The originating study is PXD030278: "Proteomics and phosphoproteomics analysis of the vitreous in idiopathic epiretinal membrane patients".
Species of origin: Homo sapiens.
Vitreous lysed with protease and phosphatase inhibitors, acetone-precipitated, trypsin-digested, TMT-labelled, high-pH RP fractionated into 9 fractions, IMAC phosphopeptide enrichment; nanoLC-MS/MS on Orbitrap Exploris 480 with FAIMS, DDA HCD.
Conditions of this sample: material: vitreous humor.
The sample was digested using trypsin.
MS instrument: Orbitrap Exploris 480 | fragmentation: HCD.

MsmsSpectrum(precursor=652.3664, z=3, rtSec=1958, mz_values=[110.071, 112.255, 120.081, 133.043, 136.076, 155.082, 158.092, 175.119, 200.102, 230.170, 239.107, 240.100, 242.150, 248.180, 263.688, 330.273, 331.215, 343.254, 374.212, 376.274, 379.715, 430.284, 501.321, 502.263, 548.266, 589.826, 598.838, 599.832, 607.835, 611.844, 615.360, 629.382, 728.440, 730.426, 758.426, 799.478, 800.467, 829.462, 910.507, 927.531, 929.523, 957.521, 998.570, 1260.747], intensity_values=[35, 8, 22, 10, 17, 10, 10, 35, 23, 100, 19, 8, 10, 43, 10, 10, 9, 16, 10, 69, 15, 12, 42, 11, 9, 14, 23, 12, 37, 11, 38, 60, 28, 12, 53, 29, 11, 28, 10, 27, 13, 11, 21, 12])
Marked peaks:
* 175.12 = y1
* 374.21 = y3
* 615.36 = y5
* 728.44 = y6
* 799.48 = y7
* 927.53 = y8
* 998.57 = y9
* 343.25 = b1
* 430.28 = b2
* 501.32 = b3
* 629.38 = b4
* 758.43 = b5
* 829.46 = b6
* 957.52 = b7
* 158.09 = y1-NH3
* 910.51 = y8-NH3
* 730.43 = a5
* 929.52 = a7
* 200.10 = int. AQ
* 242.15 = int. LQ
* 230.17 = intact tag
Interpretation: (+229.16)-ISAQEAQAQAILQQAR
Certainty: 99%
Not ruled out: none
Chemical formula: C80[13C]4H144N25[15N]O27; Intensity explained: 58%; Bond coverage: 13 of 15; Organism: Homo sapiens; Cleavage: one end was not made by the enzyme; Residues the ladder does not order: L12-Q13, Q14-A15